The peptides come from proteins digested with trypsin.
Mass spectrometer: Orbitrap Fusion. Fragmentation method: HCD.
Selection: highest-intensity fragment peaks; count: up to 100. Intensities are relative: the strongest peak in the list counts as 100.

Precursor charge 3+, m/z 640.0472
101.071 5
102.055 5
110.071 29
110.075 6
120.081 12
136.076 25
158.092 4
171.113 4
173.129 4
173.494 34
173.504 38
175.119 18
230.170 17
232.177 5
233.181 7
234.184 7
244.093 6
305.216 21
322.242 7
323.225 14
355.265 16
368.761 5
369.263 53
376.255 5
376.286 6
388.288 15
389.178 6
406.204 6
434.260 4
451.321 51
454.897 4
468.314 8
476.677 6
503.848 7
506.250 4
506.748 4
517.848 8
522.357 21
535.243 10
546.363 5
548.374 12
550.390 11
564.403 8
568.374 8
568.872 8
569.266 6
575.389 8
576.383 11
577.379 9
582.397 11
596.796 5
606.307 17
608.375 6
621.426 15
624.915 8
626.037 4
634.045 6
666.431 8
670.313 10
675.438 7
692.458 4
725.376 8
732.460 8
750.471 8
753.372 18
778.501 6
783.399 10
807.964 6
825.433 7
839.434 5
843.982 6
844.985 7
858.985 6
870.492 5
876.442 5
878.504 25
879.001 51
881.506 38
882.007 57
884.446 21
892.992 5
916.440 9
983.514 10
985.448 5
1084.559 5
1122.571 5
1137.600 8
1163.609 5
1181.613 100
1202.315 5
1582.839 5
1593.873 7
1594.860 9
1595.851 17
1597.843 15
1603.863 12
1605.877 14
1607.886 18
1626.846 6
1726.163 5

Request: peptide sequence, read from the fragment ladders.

A precursor at m/z 640.0472 with charge 3+ means a neutral mass of 1917.120 Da.

Beginning at water plus a proton (19.018), read the y ions from the C-terminus:
y1 175.119: +156.101 = R
y? 406.204: +231.085 = a mass that would fit A + C(+57.02)
y? 569.266: +163.062 = Y
y? 670.313: +101.047 = T
y? 783.399: +113.086 = L/I
y? 884.446: +101.047 = T
y? 983.514: +99.068 = V
y? 1084.559: +101.045 = T
y? 1181.613: +97.054 = P
From the last y ion to the intact peptide (MH+): 736.51 = K(+304.21) with the terminal +304.21

What the steps support is (tmtpro)-K(tmtpro)PTVTLTY(231.085 Da)R; they leave the rest open. L stands for leucine or isoleucine, which have the same mass.

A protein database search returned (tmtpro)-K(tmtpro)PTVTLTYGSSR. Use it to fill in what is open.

The gap of 231.085 is GSS, calculated 231.086.
Calculated mass 1917.118 Da; observed 1917.120 Da.

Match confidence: very high
Peak annotations: immonium Y 136.076 | y1-NH3 158.092 | y1 175.119 | intact tag 305.216 | b1^2+ 369.263 | y4-NH3 389.178 | y4 406.204 | b3^2+ 468.314 | b4^2+ 517.848 | b5^2+ 568.374 | b5^2+ isotope 568.872 | y5 569.266 | b6^2+ 624.915 | parent-H2O^3+ 634.045 | b7-H2O^2+ 666.431 | y6 670.313 | b7^2+ 675.438 | y7 783.399 | y8 884.446 | y9 983.514 | y10 1084.559 | y11-H2O 1163.609 | y11 1181.613